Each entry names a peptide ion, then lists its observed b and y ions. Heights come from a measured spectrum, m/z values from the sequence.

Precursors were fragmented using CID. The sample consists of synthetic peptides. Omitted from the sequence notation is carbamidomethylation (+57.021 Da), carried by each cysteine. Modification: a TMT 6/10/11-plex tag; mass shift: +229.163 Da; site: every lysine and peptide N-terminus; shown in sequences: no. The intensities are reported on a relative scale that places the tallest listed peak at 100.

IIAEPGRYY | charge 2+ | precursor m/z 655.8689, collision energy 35
343.254 [74.0] "b1"
345.145 [11.0] "y2"
428.203 [8.0] "y7++"
456.338 [65.0] "b2"
483.800 [80.0] "b7++"
484.745 [1.0] "y8++"
501.246 [5.0] "y3"
527.375 [96.0] "b3"
558.267 [3.0] "y4"
565.332 [19.0] "b8++"
656.418 [2.0] "b4"
753.471 [5.0] "b5"
784.362 [13.0] "y6"
810.492 [8.0] "b6"
855.400 [51.0] "y7"
966.593 [2.0] "b7"
968.484 [100.0] "y8"

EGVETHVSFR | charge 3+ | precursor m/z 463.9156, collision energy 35
175.119 [5.0] "y1"
322.187 [5.0] "y2"
323.177 [35.0] "y5++"
359.213 [3.0] "b1"
373.701 [53.0] "y6++"
409.219 [72.0] "y3"
416.234 [5.0] "b2"
438.222 [2.0] "y7++"
441.730 [60.0] "b6++"
487.756 [3.0] "y8++"
491.264 [13.0] "b7++"
508.288 [100.0] "y4"
515.303 [19.0] "b3"
516.267 [8.0] "y9++"
534.780 [9.0] "b8++"
608.314 [2.0] "b9++"
644.345 [66.0] "b4"
645.347 [40.0] "y5"
745.393 [36.0] "b5"
746.394 [19.0] "y6"
875.437 [1.0] "y7"
882.452 [1.0] "b6"

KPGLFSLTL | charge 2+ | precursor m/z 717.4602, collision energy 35
427.797 [7.0] "b4++"
501.331 [14.0] "b5++"
544.847 [64.0] "b6++"
587.428 [58.0] "b1"
601.389 [82.0] "b7++"
651.913 [100.0] "b8++"
741.502 [1.0] "b3"
847.492 [21.0] "y8"
854.586 [4.0] "b4"
1001.655 [4.0] "b5"
1088.687 [3.0] "b6"
1201.771 [3.0] "b7"

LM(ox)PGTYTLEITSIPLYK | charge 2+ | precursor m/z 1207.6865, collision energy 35
343.254 [2.0] "b1"
376.276 [4.0] "y1"
490.290 [7.0] "b2"
539.339 [10.0] "y2"
652.423 [2.0] "y3"
745.412 [3.0] "b5"
749.476 [100.0] "y4"
862.560 [7.0] "y5"
908.475 [4.0] "b6"
914.519 [1.0] "y14++"
949.592 [12.0] "y6"
963.045 [1.0] "y15++"
1009.523 [3.0] "b7"
1050.640 [16.0] "y7"
1122.607 [5.0] "b8"
1163.724 [13.0] "y8"
1251.649 [10.0] "b9"
1292.766 [7.0] "y9"
1364.733 [6.0] "b10"
1405.850 [4.0] "y10"
1465.781 [5.0] "b11"
1506.898 [6.0] "y11"
1552.813 [4.0] "b12"
1665.897 [9.0] "b13"
1669.961 [3.0] "y12"
1876.034 [1.0] "b15"
1925.083 [11.0] "y15"

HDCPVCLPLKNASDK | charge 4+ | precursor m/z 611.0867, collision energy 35
321.647 [4.0] "b3++"
325.190 [1.0] "y4++"
370.173 [3.0] "b4++"
376.276 [3.0] "y1"
419.708 [16.0] "b5++"
444.275 [10.0] "y8+++"
482.256 [8.0] "b2"
491.303 [4.0] "y2"
499.723 [31.0] "b6++"
535.313 [4.0] "y10+++"
556.265 [25.0] "b7++"
560.840 [11.0] "y6++"
568.336 [3.0] "y11+++"
578.335 [8.0] "y3"
598.325 [3.0] "b11+++"
600.687 [12.0] "y12+++"
604.791 [2.0] "b8++"
622.004 [5.0] "b12+++"
642.287 [9.0] "b3"
649.372 [2.0] "y4"
651.015 [3.0] "b13+++"
654.030 [3.0] "y13+++"
661.333 [2.0] "b9++"
665.908 [100.0] "y8++"
689.357 [2.0] "b14+++"
722.450 [15.0] "y9++"
763.415 [6.0] "y5"
802.466 [44.0] "y10++"
838.408 [9.0] "b5"
839.962 [6.0] "b10++"
852.000 [2.0] "y11++"
900.526 [2.0] "y12++"
998.439 [1.0] "b6"
1111.523 [3.0] "b7"

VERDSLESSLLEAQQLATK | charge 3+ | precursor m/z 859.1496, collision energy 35
329.239 [1.0] "b1"
365.208 [4.0] "b4++"
376.276 [12.0] "y1"
458.281 [1.0] "b2"
459.285 [1.0] "y6++"
477.323 [22.0] "y2"
529.788 [5.0] "b7++"
548.361 [41.0] "y3"
573.304 [2.0] "b8++"
616.820 [10.0] "b9++"
661.445 [32.0] "y4"
672.408 [1.0] "y10++"
673.362 [16.0] "b10++"
715.924 [2.0] "y11++"
729.409 [26.0] "b4"
789.503 [19.0] "y5"
794.425 [67.0] "b12++"
816.441 [2.0] "b5"
829.944 [25.0] "b13++"
880.504 [3.0] "y14++"
893.973 [55.0] "b14++"
917.562 [13.0] "y6"
929.525 [2.0] "b6"
958.002 [100.0] "b15++"
988.599 [16.0] "y7"
1014.544 [85.0] "b16++"
1050.063 [53.0] "b17++"
1058.568 [5.0] "b7"
1059.584 [4.0] "y17++"
1100.587 [11.0] "b18++"
1117.641 [11.0] "y8"
1124.105 [2.0] "y18++"
1145.600 [1.0] "b8"
1230.725 [4.0] "y9"
1232.632 [2.0] "b9"
1345.716 [5.0] "b10"
1458.800 [4.0] "b11"
1517.874 [1.0] "y12"
1587.843 [4.0] "b12"
1658.880 [4.0] "b13"
1786.938 [2.0] "b14"
1847.032 [1.0] "y15"

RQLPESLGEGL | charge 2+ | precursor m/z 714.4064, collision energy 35
375.187 [1.0] "y4"
386.271 [3.0] "b1"
427.258 [21.0] "b5++"
470.774 [9.0] "b6++"
488.271 [2.0] "y5"
514.330 [6.0] "b2"
527.316 [8.0] "b7++"
555.827 [24.0] "b8++"
575.304 [3.0] "y6"
620.348 [100.0] "b9++"
627.414 [22.0] "b3"
648.859 [39.0] "b10++"
801.399 [15.0] "y8"
853.509 [11.0] "b5"
914.483 [2.0] "y9"
940.541 [4.0] "b6"
1053.625 [6.0] "b7"
1110.647 [4.0] "b8"
1239.689 [2.0] "b9"

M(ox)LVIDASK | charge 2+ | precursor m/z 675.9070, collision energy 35
376.276 [12.0] "y1"
377.206 [12.0] "b1"
463.308 [13.0] "y2"
490.290 [11.0] "b2"
534.345 [100.0] "y3"
589.358 [23.0] "b3"
649.372 [24.0] "y4"
702.442 [12.0] "b4"
762.456 [42.0] "y5"
817.469 [58.0] "b5"
861.524 [21.0] "y6"
888.506 [7.0] "b6"
974.608 [26.0] "y7"
975.538 [8.0] "b7"

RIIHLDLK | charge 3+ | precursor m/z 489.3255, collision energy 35
188.642 [2.0] "y1++"
193.639 [6.0] "b1++"
250.181 [5.0] "b2++"
306.723 [4.0] "b3++"
359.239 [4.0] "y4++"
375.253 [100.0] "b4++"
376.276 [69.0] "y1"
386.271 [13.0] "b1"
427.768 [9.0] "y5++"
431.795 [57.0] "b5++"
484.311 [4.0] "y6++"
499.355 [5.0] "b2"
540.853 [2.0] "y7++"
545.850 [13.0] "b7++"
604.387 [72.0] "y3"
612.439 [14.0] "b3"
717.471 [33.0] "y4"
749.498 [23.0] "b4"
854.530 [3.0] "y5"
862.582 [2.0] "b5"
967.614 [1.0] "y6"
977.609 [6.0] "b6"

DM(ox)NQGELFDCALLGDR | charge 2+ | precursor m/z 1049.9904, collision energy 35
345.197 [11.0] "b1"
347.167 [3.0] "y3"
460.251 [5.0] "y4"
492.233 [1.0] "b2"
573.336 [4.0] "y5"
606.275 [3.0] "b3"
644.373 [3.0] "y6"
734.334 [6.0] "b4"
791.356 [2.0] "b5"
804.403 [100.0] "y7"
919.430 [13.0] "y8"
920.398 [16.0] "b6"
1033.482 [10.0] "b7"
1066.499 [10.0] "y9"
1179.583 [22.0] "y10"
1180.551 [14.0] "b8"
1295.578 [58.0] "b9"
1308.625 [3.0] "y11"
1365.647 [13.0] "y12"
1455.608 [2.0] "b10"
1493.705 [3.0] "y13"
1526.645 [5.0] "b11"
1607.748 [6.0] "y14"
1639.729 [6.0] "b12"
1752.813 [7.0] "b13"
1754.784 [7.0] "y15"
1924.862 [16.0] "b15"

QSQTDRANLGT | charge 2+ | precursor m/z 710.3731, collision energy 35
358.229 [21.0] "b1"
445.261 [5.0] "b2"
473.251 [18.0] "b6++"
488.246 [1.0] "y9++"
508.770 [6.0] "b7++"
531.762 [2.0] "y10++"
565.791 [64.0] "b8++"
573.319 [15.0] "b3"
622.333 [48.0] "b9++"
631.352 [94.0] "y6"
650.844 [50.0] "b10++"
674.367 [13.0] "b4"
746.379 [4.0] "y7"
789.394 [100.0] "b5"
847.427 [10.0] "y8"
945.495 [2.0] "b6"
975.485 [5.0] "y9"
1016.532 [2.0] "b7"
1062.517 [37.0] "y10"
1130.575 [4.0] "b8"
1243.659 [2.0] "b9"

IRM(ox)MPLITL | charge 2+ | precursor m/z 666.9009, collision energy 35
233.150 [10.0] "y2"
343.254 [7.0] "b1"
346.234 [1.0] "y3"
389.219 [2.0] "b4++"
437.746 [3.0] "b5++"
494.288 [43.0] "b6++"
499.355 [3.0] "b2"
550.830 [100.0] "b7++"
556.370 [8.0] "y5"
601.354 [51.0] "b8++"
646.391 [1.0] "b3"
687.411 [1.0] "y6"
777.431 [8.0] "b4"
987.568 [15.0] "b6"
990.547 [3.0] "y8"
1100.652 [22.0] "b7"